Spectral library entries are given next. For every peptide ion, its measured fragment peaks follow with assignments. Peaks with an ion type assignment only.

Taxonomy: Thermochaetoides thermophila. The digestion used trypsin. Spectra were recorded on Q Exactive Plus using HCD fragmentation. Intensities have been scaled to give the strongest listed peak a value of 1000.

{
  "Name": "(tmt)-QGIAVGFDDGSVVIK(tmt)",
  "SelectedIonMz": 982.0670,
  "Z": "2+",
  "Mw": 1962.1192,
  "peak_list": [[230.170, 834, "whole tag"], [330.233, 158, "a1"], [358.228, 479, "b1"], [376.275, 1000, "y1"], [415.249, 380, "b2"], [489.359, 609, "y2"], [500.338, 310, "a3"], [528.333, 736, "b3"], [588.427, 457, "y3"], [599.370, 921, "b4"], [670.442, 113, "a5"], [687.496, 135, "y4"], [698.439, 806, "b5"], [755.461, 267, "b6"], [831.549, 725, "y6"], [902.531, 152, "b7"], [946.576, 371, "y7"], [973.061, 244, "precursor-H2O²⁺"], [973.559, 416, "precursor-NH3²⁺"], [1017.556, 397, "b8"], [1061.602, 199, "y8"], [1132.580, 442, "b9"], [1208.671, 137, "y9"], [1265.693, 629, "y10"], [1276.635, 180, "b11"], [1364.762, 246, "y11"], [1375.700, 214, "b12"], [1435.795, 263, "y12"], [1474.774, 224, "b13"], [1605.890, 132, "y14"]]
}
Chance of being right: 99%